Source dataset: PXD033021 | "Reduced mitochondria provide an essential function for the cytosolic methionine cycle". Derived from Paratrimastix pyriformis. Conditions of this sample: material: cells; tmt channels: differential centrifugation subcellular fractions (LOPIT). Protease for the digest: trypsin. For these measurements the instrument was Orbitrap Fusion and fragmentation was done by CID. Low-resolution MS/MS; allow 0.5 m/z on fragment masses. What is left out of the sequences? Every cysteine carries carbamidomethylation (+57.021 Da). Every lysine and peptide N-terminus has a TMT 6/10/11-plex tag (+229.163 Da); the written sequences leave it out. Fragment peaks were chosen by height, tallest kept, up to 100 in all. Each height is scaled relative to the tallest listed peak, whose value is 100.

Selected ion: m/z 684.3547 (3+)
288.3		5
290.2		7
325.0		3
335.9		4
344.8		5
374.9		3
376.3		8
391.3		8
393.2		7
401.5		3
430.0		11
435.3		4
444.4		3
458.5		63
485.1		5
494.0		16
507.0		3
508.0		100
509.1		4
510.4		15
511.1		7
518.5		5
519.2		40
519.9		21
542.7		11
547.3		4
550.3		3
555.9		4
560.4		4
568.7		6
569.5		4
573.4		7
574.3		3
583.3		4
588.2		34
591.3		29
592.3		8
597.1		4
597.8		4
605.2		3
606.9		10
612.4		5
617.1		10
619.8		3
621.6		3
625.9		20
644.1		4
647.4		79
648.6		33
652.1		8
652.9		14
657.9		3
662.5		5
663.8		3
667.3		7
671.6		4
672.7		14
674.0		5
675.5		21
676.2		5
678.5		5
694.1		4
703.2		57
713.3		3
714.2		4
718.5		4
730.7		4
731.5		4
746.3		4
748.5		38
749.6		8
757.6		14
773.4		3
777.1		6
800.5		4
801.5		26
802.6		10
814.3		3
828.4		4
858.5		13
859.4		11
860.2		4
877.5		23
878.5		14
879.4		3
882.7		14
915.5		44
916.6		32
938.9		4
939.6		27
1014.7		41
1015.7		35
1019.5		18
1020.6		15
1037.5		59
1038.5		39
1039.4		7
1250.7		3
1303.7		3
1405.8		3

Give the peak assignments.
288.3  y2+
393.2  b1+
430.0  b6++
435.3  y3+
458.5  b7++
508.0  b8++
510.4  y8-H2O++
519.2  y8++
550.3  y4+
573.4  b3-H2O+
574.3  b3-H2O+ isotope
588.2  b9++
591.3  b3+
592.3  b3+ isotope
625.9  y11++
647.4  y5+
703.2  b11++
748.5  y6+
749.6  y6+ isotope
801.5  b5+
802.6  b5+ isotope
858.5  b6+
877.5  y7+
878.5  y7+ isotope
882.7  b14++
915.5  b7+
916.6  b7+ isotope
1014.7  b8+
1019.5  y8-H2O+
1037.5  y8+
1038.5  y8+ isotope
1250.7  y11+
1303.7  b10+

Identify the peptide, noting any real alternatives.
YPTPLGGVCETPDFIR
Certainty: 0.99

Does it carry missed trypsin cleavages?
No, none.

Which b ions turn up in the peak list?
b1, b3, b5, b6, b7, b8, b9, b10, b11 and b14.

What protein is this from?
Uncharacterized protein (PAPYR_4331, A0ABQ8US89), residues 159 to 174.

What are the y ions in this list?
y2, y3, y4, y5, y6, y7, y8 and y11.